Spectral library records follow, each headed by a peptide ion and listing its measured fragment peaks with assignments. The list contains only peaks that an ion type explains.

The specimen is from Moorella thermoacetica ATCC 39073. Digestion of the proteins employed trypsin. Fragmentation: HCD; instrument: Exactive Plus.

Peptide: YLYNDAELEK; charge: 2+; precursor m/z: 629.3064
- (102.06 0.06) immonium E
- (129.10 0.25) y1-H2O+
- (130.09 0.07) y1-NH3+
- (136.08 1.00) immonium Y
- (147.11 0.13) y1+
- (201.09 0.03) internal AE
- (215.14 0.04) internal EL-CO
- (243.13 0.03) internal EL
- (249.16 0.60) a2+
- (258.14 0.04) y2-H2O+
- (276.16 0.05) y2+
- (277.15 0.14) b2+
- (389.24 0.08) y3+
- (393.14 0.03) internal YND
- (518.28 0.04) y4+
- (589.32 0.07) y5+
- (704.35 0.06) y6+
- (818.39 0.11) y7+
- (981.45 0.26) y8+
- (1094.54 0.03) y9+
Certainty: 0.99